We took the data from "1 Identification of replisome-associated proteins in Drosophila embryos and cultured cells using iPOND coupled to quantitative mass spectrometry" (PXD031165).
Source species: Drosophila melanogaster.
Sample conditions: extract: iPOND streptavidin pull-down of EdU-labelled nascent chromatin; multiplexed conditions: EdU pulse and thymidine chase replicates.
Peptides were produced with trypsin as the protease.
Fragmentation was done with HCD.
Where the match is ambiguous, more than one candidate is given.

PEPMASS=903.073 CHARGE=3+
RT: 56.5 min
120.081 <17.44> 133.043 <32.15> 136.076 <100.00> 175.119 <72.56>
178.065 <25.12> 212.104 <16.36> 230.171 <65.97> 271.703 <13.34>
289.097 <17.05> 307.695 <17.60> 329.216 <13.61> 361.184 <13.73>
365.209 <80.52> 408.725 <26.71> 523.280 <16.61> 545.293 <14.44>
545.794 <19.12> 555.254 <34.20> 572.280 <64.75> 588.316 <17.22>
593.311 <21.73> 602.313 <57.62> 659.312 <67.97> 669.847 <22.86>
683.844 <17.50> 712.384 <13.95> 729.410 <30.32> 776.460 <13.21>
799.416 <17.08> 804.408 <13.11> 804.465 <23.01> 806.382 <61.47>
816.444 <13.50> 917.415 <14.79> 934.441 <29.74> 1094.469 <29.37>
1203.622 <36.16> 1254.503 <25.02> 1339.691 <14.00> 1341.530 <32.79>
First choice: (+229.16)-LRDDSVSSNYSC(+57.02)C(+57.02)QFSPNGER
Confidence in the match: very high, 99%
Modified residues: a TMT 6/10/11-plex tag on the N-terminus, carbamidomethylation on C12 and carbamidomethylation on C13 | Elemental formula: C107[13C]4H172N33[15N]O41S2 | Calculated monoisotopic mass: 2706.1965 Da | Share of listed intensity explained: 86% | Source protein: Chromosome transmission fidelity 4 (Ctf4, Q494K2) | Taxon: Drosophila melanogaster | Measured neutral mass: 2706.197 Da
Peak identities: y1 at 175.119; y3 at 361.184; y5 at 572.280; y6 at 659.312; y7 at 806.382; y8 at 934.441; y9 at 1094.469; y10 at 1254.503; y11 at 1341.530; b3²⁺ at 307.695; b4 at 729.410; b4²⁺ at 365.209; b5 at 816.444; b5²⁺ at 408.725; b8²⁺ at 545.293; b9 at 1203.622; b9²⁺ at 602.313; b10²⁺ at 683.844; y5-NH3 at 555.254; y8-NH3 at 917.415; b4-NH3 at 712.384; b5-NH3 at 799.416; b9-H2O²⁺ at 593.311; internal-PN at 212.104; internal-C(+57.02)Q at 289.097; immonium F at 120.081; immonium C(cam) at 133.043; immonium Y at 136.076; intact tag at 230.171; b8²⁺ isotope at 545.794